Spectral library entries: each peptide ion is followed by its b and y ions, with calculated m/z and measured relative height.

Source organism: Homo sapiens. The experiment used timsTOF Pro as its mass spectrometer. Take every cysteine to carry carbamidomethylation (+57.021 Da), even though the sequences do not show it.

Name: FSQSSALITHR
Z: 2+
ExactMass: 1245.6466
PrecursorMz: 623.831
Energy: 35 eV
peakList:
  312.178: 65  # y2
  363.166: 42  # b3
  413.226: 68  # y3
  450.198: 28  # b4
  526.310: 100  # y4
  608.267: 31  # b6
  639.394: 35  # y5
  710.431: 51  # y6
  797.463: 60  # y7
  884.495: 97  # y8
  1012.553: 43  # y9
  1099.585: 43  # y10

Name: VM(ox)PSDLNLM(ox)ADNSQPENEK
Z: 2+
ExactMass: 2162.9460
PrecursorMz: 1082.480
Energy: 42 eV
peakList:
  247.111: 100  # b2
  276.155: 24  # y2
  344.164: 62  # b3
  390.198: 65  # y3
  519.241: 38  # y4
  546.223: 51  # b5
  616.294: 84  # y5
  659.307: 54  # b6
  744.352: 48  # y6
  773.350: 41  # b7
  831.384: 33  # y7
  886.434: 38  # b8
  945.427: 46  # y8
  1033.469: 48  # b9
  1060.454: 21  # y9
  1104.506: 27  # b10
  1131.491: 22  # y10
  1278.527: 56  # y11
  1548.667: 24  # b14

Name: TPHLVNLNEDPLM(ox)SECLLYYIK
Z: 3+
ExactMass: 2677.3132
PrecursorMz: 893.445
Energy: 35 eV
peakList:
  336.167: 44  # b3
  423.260: 86  # y3
  445.248: 46  # b8++
  548.319: 60  # b5
  567.283: 53  # b10++
  586.324: 50  # y4
  615.809: 35  # b11++
  662.362: 45  # b6
  668.320: 51  # y10++
  672.351: 65  # b12++
  699.408: 27  # y5
  745.869: 44  # b13++
  773.388: 59  # y12++
  775.446: 58  # b7
  789.385: 52  # b14++
  853.906: 43  # b15++
  889.489: 52  # b8
  933.922: 29  # b16++
  972.522: 73  # y7
  990.464: 12  # b17++
  1018.532: 33  # b9
  1047.006: 67  # b18++
  1101.565: 9  # y8
  1115.542: 42  # y18++
  1133.559: 38  # b10
  1188.597: 18  # y9
  1210.069: 45  # b20++
  1230.611: 100  # b11
  1289.140: 80  # y21++
  1335.632: 47  # y10
  1448.716: 29  # y11

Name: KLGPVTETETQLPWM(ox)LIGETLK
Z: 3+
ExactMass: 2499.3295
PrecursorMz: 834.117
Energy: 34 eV
peakList:
  242.186: 8  # b2
  299.208: 6  # b3
  361.245: 37  # y3
  413.737: 17  # b8++
  478.258: 27  # b9++
  490.287: 11  # y4
  495.329: 29  # b5
  528.782: 26  # b10++
  547.309: 32  # y5
  553.799: 23  # y9++
  592.812: 46  # b11++
  596.377: 19  # b6
  602.326: 100  # y10++
  649.354: 29  # b12++
  658.868: 34  # y11++
  660.393: 33  # y6
  697.880: 23  # b13++
  722.897: 25  # y12++
  725.419: 25  # b7
  773.421: 5  # y13++
  773.477: 8  # y7
  790.920: 27  # b14++
  826.467: 10  # b8
  864.437: 29  # b15++
  888.466: 13  # y15++
  920.512: 10  # y8
  920.979: 23  # b16++
  955.509: 15  # b9
  1006.032: 23  # b18++
  1056.557: 17  # b10
  1101.572: 4  # y19++
  1106.591: 9  # y9
  1121.077: 19  # b20++
  1184.616: 19  # b11
  1186.625: 5  # y21++
  1203.644: 15  # y10
  1297.700: 24  # b12
  1316.728: 19  # y11
  1674.877: 4  # y14

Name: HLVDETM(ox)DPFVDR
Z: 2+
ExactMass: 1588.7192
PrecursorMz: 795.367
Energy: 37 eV
peakList:
  251.150: 37  # b2
  350.219: 38  # b3
  465.246: 29  # b4
  594.288: 23  # b5
  633.336: 100  # y5
  695.336: 84  # b6
  748.362: 11  # y6
  895.398: 24  # y7
  957.398: 19  # b8
  1125.488: 25  # y9
  1240.515: 40  # y10
  1300.588: 10  # b11
  1339.583: 28  # y11
  1452.667: 20  # y12

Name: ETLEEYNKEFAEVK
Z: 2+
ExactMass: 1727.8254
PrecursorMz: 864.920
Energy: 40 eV
peakList:
  231.098: 100  # b2
  246.181: 85  # y2
  344.182: 97  # b3
  375.224: 68  # y3
  446.261: 31  # y4
  473.224: 54  # b4
  593.329: 41  # y5
  602.267: 66  # b5
  722.372: 53  # y6
  850.467: 77  # y7
  1127.573: 42  # y9
  1136.511: 73  # b9
  1256.616: 15  # y10
  1283.579: 58  # b10
  1385.658: 54  # y11

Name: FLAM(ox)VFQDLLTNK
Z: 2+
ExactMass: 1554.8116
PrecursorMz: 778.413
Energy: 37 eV
peakList:
  261.156: 42  # y2
  261.160: 70  # b2
  332.197: 77  # b3
  362.203: 82  # y3
  475.287: 47  # y4
  479.232: 56  # b4
  578.301: 34  # b5
  588.372: 100  # y5
  703.398: 95  # y6
  725.369: 26  # b6
  831.457: 57  # y7
  853.428: 12  # b7
  968.455: 29  # b8
  978.525: 70  # y8
  1077.594: 47  # y9
  1081.539: 10  # b9
  1194.623: 27  # b10
  1224.629: 29  # y10
  1295.666: 27  # y11
  1295.670: 17  # b11

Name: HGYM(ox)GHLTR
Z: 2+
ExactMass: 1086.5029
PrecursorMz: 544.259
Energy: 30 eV
peakList:
  358.151: 85  # b3
  389.251: 59  # y3
  526.310: 100  # y4
  583.331: 71  # y5
  699.267: 43  # b6
  730.366: 71  # y6
  812.351: 39  # b7
  893.430: 14  # y7
  950.451: 69  # y8

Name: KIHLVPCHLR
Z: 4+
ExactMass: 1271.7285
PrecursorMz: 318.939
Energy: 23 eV
peakList:
  288.203: 53  # y2
  293.150: 54  # y4++
  341.676: 30  # y5++
  379.245: 31  # b3
  391.211: 12  # y6++
  425.262: 38  # y3
  585.293: 100  # y4
  682.345: 92  # y5
  781.414: 24  # y6
  894.498: 25  # y7